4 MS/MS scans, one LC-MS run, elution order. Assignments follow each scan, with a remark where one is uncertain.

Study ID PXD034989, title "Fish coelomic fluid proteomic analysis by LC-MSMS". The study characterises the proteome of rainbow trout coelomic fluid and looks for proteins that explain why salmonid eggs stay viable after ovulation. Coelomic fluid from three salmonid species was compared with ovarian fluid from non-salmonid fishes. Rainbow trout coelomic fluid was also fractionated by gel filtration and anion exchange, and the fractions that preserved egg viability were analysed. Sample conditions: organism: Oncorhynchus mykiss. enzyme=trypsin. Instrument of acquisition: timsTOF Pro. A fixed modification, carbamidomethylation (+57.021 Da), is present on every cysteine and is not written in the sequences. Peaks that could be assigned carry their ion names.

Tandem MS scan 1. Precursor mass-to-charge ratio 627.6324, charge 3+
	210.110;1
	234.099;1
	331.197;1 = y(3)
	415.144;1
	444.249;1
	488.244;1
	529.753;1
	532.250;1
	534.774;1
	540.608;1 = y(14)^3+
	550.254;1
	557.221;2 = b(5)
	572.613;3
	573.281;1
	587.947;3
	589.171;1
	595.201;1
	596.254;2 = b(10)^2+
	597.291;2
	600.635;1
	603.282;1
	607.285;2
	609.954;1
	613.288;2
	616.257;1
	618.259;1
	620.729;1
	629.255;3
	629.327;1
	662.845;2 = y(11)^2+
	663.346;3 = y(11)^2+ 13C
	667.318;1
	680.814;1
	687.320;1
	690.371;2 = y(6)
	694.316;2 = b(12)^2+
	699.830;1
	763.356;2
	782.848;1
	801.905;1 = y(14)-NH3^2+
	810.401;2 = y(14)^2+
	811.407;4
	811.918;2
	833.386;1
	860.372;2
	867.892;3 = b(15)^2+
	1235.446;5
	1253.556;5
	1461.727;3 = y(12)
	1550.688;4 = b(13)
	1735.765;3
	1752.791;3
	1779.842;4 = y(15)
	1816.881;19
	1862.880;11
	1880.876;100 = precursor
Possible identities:
  TCGTHAPYM[Oxidation]RPVYPSK (90%)
Matched intensity: 57%

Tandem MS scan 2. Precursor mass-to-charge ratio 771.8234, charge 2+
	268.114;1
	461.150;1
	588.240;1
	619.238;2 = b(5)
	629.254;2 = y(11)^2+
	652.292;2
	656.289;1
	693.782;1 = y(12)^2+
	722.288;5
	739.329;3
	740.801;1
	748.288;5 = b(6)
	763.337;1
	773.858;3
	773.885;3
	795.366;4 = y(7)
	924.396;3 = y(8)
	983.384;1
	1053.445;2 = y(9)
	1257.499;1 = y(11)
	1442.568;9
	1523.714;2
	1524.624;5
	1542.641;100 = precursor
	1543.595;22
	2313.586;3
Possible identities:
  REGM[Oxidation]EEGEFSEAR (90%)
Matched intensity: 65%

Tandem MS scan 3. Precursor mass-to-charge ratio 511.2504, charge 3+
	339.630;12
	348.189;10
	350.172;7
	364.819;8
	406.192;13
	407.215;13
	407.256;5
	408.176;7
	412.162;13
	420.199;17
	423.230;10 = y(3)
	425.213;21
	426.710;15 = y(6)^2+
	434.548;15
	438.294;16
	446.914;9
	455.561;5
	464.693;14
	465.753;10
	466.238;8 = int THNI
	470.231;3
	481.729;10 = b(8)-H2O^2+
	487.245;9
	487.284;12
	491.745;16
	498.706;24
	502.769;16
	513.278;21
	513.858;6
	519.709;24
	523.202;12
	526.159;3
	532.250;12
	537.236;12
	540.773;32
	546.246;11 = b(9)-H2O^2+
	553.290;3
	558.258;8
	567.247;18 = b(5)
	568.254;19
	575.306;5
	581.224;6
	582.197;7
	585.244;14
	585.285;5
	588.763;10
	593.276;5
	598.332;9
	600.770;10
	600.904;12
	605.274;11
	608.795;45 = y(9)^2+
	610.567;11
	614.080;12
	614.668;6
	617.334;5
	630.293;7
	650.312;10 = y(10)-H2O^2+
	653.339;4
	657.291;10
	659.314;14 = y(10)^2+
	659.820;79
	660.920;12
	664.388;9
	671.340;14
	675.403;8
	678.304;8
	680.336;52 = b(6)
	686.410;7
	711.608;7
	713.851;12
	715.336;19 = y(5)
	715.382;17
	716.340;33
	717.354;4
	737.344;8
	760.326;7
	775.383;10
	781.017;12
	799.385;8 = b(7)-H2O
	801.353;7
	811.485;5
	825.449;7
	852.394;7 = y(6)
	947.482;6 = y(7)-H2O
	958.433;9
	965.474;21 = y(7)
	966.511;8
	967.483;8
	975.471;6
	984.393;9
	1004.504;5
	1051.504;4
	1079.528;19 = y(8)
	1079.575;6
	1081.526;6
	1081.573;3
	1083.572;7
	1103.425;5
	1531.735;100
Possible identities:
  DVTHNIHYETFR (99%)
Matched intensity: 21%

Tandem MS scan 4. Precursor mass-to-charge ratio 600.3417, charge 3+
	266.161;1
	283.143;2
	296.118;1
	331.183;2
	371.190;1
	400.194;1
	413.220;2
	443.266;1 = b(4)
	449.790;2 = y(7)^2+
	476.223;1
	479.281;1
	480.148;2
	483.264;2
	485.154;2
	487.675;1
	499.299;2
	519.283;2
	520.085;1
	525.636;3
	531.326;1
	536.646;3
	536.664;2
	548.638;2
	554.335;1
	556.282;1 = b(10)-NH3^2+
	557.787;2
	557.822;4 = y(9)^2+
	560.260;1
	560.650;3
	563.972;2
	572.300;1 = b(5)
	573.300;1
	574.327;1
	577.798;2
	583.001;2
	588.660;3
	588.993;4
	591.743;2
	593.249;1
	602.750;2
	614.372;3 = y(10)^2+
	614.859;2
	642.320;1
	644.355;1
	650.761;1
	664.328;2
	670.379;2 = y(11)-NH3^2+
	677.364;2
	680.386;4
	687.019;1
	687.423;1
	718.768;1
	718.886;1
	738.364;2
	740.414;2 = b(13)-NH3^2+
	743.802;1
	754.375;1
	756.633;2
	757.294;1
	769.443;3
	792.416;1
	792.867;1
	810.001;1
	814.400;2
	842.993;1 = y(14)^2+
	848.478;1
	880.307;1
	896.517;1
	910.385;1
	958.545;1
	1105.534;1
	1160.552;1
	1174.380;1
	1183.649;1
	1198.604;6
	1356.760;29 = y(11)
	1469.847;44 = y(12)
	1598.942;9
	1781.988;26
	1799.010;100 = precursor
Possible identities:
  NSKIEISELNRVIQR (35%)